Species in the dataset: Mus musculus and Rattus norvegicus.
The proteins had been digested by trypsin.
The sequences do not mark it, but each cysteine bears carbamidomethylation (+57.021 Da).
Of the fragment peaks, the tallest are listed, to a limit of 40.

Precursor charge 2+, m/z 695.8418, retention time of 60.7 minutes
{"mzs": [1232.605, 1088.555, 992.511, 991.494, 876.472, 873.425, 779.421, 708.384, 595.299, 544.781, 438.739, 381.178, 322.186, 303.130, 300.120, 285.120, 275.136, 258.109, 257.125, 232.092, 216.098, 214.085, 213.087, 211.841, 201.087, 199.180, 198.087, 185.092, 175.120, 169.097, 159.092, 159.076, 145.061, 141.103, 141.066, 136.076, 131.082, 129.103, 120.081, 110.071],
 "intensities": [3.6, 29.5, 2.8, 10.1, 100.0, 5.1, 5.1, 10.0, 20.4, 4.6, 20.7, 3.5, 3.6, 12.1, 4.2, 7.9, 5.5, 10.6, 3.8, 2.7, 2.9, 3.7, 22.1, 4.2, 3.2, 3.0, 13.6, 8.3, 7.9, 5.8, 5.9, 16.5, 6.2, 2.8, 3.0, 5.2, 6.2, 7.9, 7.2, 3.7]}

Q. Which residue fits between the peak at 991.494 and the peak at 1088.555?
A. Gap 97.061: proline (P), residue mass 97.053.

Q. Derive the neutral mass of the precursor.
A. First m/z − 1.00728, then × 2: 1389.669 Da.

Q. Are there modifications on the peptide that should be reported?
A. No.

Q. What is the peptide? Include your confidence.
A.
1. ASGSPDPAISWFR: 99%

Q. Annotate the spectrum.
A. 175.120 is y1; 322.186 is y2; 595.299 is y4; 708.384 is y5; 779.421 is y6; 876.472 is y7; 438.739 is y7^2; 991.494 is y8; 1088.555 is y9; 544.781 is y9^2; 1232.605 is y11; 159.076 is b2; 216.098 is b3; 303.130 is b4; 141.066 is b2-H2O; 198.087 is b3-H2O; 285.120 is b4-H2O; 131.082 is a2; 275.136 is a4; 141.103 is PA-CO internal; 145.061 is SG internal; 169.097 is PA internal; 185.092 is SP internal; 213.087 is PD internal; 232.092 is SGS internal; 300.120 is SPD internal; 381.178 is PDPA internal; 120.081 is immonium F; 159.092 is immonium W

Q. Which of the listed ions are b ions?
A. b2, b3 and b4.

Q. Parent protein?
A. Neural cell adhesion molecule 2 (Ncam2, Q6RKB3, Rattus norvegicus), residues 234 to 246.